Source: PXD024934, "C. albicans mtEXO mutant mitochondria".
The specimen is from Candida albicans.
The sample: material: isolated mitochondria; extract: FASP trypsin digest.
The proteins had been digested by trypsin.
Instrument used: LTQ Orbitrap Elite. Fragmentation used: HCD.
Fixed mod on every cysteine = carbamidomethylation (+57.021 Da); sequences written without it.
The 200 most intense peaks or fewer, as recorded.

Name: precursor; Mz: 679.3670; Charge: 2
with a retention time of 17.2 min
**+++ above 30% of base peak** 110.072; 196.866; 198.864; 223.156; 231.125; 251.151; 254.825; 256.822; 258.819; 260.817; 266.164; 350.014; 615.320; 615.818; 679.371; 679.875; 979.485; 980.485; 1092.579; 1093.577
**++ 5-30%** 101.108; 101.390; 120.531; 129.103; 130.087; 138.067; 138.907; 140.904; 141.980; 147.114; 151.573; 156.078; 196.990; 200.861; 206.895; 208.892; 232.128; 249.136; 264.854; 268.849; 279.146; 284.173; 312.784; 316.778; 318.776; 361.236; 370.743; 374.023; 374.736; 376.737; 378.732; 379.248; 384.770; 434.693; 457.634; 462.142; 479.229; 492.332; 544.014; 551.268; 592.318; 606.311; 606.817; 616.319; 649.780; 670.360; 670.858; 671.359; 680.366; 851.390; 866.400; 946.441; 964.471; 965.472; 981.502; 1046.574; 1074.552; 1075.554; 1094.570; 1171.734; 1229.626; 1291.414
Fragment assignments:
101.108 a1+
110.072 Imm-H
129.103 y1-H2O+
130.087 y1-NH3+
147.114 y1+
249.136 b2-NH3+
266.164 b2+
284.173 y2+
361.236 b3-H2O+
379.248 b3+
492.332 b4+
606.311 b10++
606.817 b10++ 13C
615.320 y10++
615.818 y10++ 13C
616.319 y10++ 13C2
670.360 precursor-H2O++
670.858 precursor-NH3++
671.359 precursor-NH3++ 13C
679.371 precursor++
679.875 precursor++ 13C
866.400 y7+
979.485 y8+
980.485 y8+ 13C
1074.552 b9+
1075.554 b9+ 13C
1092.579 y9+
1093.577 y9+ 13C
1229.626 y10+
Sequence: KHIITTQTEHK plus a sodium ion in place of a proton (+21.982 Da), site not determined
How sure: good
Protein match: Cysteine desulfurase, mitochondrial (NFS1, P87185); Location: 177-187; Species: Candida albicans; Neutral mass: 1356.719 Da